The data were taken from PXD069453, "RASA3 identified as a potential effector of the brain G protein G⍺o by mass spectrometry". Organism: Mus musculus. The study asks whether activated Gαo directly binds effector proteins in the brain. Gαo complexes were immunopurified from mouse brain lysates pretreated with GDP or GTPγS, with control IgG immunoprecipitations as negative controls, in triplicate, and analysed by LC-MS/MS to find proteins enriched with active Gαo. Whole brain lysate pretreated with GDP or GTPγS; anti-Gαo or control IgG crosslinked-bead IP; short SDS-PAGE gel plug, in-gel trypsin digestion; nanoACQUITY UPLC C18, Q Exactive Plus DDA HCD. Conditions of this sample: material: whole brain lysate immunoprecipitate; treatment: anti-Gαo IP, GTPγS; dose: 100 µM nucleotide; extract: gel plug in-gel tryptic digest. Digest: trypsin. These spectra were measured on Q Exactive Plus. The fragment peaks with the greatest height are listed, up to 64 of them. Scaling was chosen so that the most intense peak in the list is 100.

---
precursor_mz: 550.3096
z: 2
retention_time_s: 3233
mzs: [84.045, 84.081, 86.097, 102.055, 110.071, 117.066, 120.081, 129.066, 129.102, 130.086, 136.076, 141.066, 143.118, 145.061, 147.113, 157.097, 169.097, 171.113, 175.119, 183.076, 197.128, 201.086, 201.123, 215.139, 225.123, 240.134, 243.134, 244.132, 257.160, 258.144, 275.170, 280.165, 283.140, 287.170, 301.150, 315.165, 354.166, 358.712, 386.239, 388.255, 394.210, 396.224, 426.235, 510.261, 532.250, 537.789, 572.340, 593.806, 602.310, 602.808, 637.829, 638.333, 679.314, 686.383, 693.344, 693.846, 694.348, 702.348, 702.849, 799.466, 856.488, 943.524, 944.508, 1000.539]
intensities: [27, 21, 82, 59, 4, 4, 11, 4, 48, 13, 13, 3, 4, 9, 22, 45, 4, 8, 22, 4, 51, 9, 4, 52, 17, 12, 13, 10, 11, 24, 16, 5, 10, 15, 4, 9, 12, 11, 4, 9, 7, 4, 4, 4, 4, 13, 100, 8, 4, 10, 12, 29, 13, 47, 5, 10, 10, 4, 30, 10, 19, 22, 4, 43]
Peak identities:
m/z 147.113: y1 +K
m/z 275.170: y2 +Q
m/z 388.255: y3 +I
m/z 572.340: y5 +PS
m/z 686.383: y6 +N
m/z 799.466: y7 +L
m/z 856.488: y8 +G
m/z 943.524: y9 +S
m/z 1000.539: y10 +G
m/z 157.097: b2 +VG
m/z 244.132: b3 +S
m/z 301.150: b4 +G
m/z 130.086: y1-NH3
m/z 257.160: y2-H2O
m/z 258.144: y2-NH3
m/z 283.140: b4-H2O
m/z 396.224: b5-H2O
m/z 694.348: b8-H2O
m/z 129.102: a2
m/z 117.066: internal GS-CO
m/z 143.118: internal GL-CO
m/z 145.061: internal GS
m/z 171.113: internal GL
m/z 201.123: internal SI
m/z 315.165: internal GSGL
m/z 426.235: internal PSIQ
m/z 84.045: imm(Q-NH3)
m/z 84.081: imm(K-NH3)
m/z 86.097: imm(L/I)
Assignment: VGSGLNPSIQK (99%)
Calculated mass: 1098.6033 Da
Explained intensity: 57%
Cleavages seen: 9 of 10
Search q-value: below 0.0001
Precursor neutral mass: 1098.605 Da